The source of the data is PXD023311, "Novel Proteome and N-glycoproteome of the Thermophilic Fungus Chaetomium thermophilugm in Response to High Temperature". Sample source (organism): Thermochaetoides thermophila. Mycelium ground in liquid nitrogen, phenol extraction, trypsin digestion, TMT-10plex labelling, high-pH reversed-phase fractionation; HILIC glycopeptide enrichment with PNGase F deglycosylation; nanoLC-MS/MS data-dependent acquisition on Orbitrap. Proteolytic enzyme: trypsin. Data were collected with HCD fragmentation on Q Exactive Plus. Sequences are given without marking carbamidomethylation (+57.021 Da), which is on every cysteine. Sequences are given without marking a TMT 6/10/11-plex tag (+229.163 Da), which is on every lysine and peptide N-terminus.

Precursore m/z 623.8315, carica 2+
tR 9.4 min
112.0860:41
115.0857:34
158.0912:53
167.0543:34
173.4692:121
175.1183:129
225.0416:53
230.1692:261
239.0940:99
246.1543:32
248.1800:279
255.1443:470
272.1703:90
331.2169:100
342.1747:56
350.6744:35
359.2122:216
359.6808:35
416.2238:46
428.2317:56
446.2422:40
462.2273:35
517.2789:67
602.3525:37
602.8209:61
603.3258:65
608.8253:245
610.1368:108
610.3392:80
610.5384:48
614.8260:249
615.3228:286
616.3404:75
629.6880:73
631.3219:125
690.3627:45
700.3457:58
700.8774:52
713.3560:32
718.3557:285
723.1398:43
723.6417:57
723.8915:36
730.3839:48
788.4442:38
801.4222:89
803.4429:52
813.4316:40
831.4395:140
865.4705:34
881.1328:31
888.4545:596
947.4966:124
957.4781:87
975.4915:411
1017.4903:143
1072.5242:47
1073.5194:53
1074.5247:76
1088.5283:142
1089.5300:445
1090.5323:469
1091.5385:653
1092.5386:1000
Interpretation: ESANSLGSPR (near certain)
Modified residues: only the fixed ones | Chemical formula: C48[13C]4H88N15[15N]O19 | Explained intensity: 48% | Protein: Hpc2-related domain-containing protein (CTHT_0017310, G0S2I1) | Location: 215-224 | Species: Chaetomium thermophilum | Neutral mass: 1245.648 Da | Stretches of unproven order: none
Labelled peaks:
112.0860	immonium R-NH3
158.0912	y1-NH3
175.1183	y1
230.1692	intact tag
255.1443	y2-NH3
272.1703	y2
331.2169	a1
342.1747	y3-NH3
359.2122	b1
416.2238	y4
428.2317	b2-H2O
446.2422	b2
517.2789	b3
603.3258	a4
614.8260	precursor-H2O 2+
615.3228	precursor-NH3 2+
616.3404	y6
631.3219	b4
690.3627	a5
700.3457	b5-H2O
713.3560	y7-NH3
718.3557	b5
730.3839	y7
801.4222	y8
803.4429	a6
813.4316	b6-H2O
831.4395	b6
888.4545	b7
947.4966	a8
957.4781	b8-H2O
975.4915	b8